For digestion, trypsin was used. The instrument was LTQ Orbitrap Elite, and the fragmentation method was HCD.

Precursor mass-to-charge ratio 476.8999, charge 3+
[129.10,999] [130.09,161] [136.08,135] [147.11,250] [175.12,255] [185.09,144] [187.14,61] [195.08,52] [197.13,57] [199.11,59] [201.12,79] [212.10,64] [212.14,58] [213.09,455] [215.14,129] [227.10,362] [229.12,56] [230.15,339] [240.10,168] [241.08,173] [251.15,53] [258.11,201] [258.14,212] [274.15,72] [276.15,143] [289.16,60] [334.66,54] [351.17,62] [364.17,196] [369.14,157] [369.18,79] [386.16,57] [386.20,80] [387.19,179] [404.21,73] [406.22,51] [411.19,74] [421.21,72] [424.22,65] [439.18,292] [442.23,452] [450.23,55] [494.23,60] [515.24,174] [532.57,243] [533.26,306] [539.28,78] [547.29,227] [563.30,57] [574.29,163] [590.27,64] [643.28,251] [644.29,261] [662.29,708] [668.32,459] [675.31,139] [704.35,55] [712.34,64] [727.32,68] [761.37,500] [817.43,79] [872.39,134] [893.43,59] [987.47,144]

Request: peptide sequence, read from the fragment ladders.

The neutral mass is 1427.678 Da for the 3+ precursor at m/z 476.8999.

Start at 19.018 (water plus a proton) and follow the y series from the C-terminus:
y1 147.11: +128.09 = K
y2 276.15: +129.04 = E
y3 404.21: +128.06 = Q
y4 533.26: +129.05 = E
y5 662.29: +129.03 = E
y6 761.37: +99.08 = V
y8 987.47: +226.10 = a gap (could be E + P, in either order)
Spacing between the final y ion and MH+: 441.22 = residues left unassigned

For the b series, read from the N-terminus and start from a proton (1.007):
b2 230.15: +229.14 = a gap (could be K + T, in either order)
b4 442.23: +212.08 = a gap (could be D + P, in either order)
b5 539.28: +97.05 = P
b6 668.32: +129.04 = E

From these steps alone: <gap 229.14><gap 212.08>PEVEEQEK.

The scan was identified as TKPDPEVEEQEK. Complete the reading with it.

The gap of 229.14 is TK, calculated 229.143.
The gap of 212.08 is PD, calculated 212.080.
Calculated mass 1427.678 Da; observed 1427.678 Da.

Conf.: 0.99
Ions assigned: 129.10 = y(1)-H2O; 130.09 = y(1)-NH3; 147.11 = y(1); 185.09 = internal PD-CO; 199.11 = internal PE-CO; 201.12 = internal EV-CO; 212.14 = b(2)-H2O; 213.09 = internal PD; 227.10 = internal PE; 229.12 = internal EV; 230.15 = b(2); 240.10 = internal EQ-H2O; 258.11 = internal EQ; 258.14 = y(2)-H2O; 276.15 = y(2); 334.66 = b(6)^2; 386.20 = y(3)-H2O; 387.19 = y(3)-NH3; 404.21 = y(3); 424.22 = b(4)-H2O; 439.18 = internal PDPE; 442.23 = b(4); 494.23 = y(8)^2; 515.24 = y(4)-H2O; 533.26 = y(4); 539.28 = b(5); 644.29 = y(5)-H2O; 662.29 = y(5); 668.32 = b(6); 761.37 = y(6); 872.39 = y(7)-H2O; 987.47 = y(8)